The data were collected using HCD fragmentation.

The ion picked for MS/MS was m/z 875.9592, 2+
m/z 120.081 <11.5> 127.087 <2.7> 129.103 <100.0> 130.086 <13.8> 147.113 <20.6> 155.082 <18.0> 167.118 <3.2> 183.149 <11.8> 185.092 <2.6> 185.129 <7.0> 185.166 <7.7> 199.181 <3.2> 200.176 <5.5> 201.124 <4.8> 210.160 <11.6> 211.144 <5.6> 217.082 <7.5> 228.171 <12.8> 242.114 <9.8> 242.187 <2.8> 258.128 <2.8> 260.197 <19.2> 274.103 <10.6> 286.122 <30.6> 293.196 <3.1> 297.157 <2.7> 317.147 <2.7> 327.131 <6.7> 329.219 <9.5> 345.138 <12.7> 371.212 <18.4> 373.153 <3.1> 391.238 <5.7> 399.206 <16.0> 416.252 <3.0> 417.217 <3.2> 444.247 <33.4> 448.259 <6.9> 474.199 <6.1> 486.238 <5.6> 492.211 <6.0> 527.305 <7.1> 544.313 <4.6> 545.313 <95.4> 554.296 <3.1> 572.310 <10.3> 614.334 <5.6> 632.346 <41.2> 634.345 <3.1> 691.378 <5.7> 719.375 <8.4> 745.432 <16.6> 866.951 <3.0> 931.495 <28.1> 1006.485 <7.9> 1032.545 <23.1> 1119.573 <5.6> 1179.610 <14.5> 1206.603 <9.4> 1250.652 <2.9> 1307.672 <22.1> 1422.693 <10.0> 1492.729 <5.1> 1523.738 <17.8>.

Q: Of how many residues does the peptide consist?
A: 17 residues long.

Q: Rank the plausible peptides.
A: KVTN[Deamidated]GAFTGEISPGMIK
Assignment confidence: almost certain, 99%

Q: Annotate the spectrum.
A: imm. F (120.081) | internal PG-CO (127.087) | y1-H2O+ (129.103) | y1-NH3+ (130.086) | y1+ (147.113) | internal PG (155.082) | internal SP (185.092) | a2+ (200.176) | internal VT (201.124) | b2-H2O+ (210.160) | b2-NH3+ (211.144) | internal TN[Deamidated] (217.082) | b2+ (228.171) | internal SPG (242.114) | y2-H2O+ (242.187) | y2+ (260.197) | internal TN[Deamidated]G (274.103) | internal PGM (286.122) | b3+ (329.219) | internal SPGM (373.153) | y3+ (391.238) | internal PGMI (399.206) | a4+ (416.252) | b4+ (444.247) | y4+ (448.259) | a6+ (544.313) | y5+ (545.313) | b6-H2O+ (554.296) | b6+ (572.310) | y6-H2O+ (614.334) | y6+ (632.346) | a7+ (691.378) | b7+ (719.375) | y7+ (745.432) | parent-H2O++ (866.951) | y9+ (931.495) | b10+ (1006.485) | y10+ (1032.545) | b11+ (1119.573) | y11+ (1179.610) | b12+ (1206.603) | y12+ (1250.652) | y13+ (1307.672) | y14+ (1422.693) | y15+ (1523.738)

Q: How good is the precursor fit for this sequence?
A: Calculation gives m/z 875.9558, hence an error of +3.8 ppm.

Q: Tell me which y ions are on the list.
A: y1, y2, y3, y4, y5, y6, y7, y9, y10, y11, y12, y13, y14 and y15.

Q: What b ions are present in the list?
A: b2, b3, b4, b6, b7, b10, b11 and b12.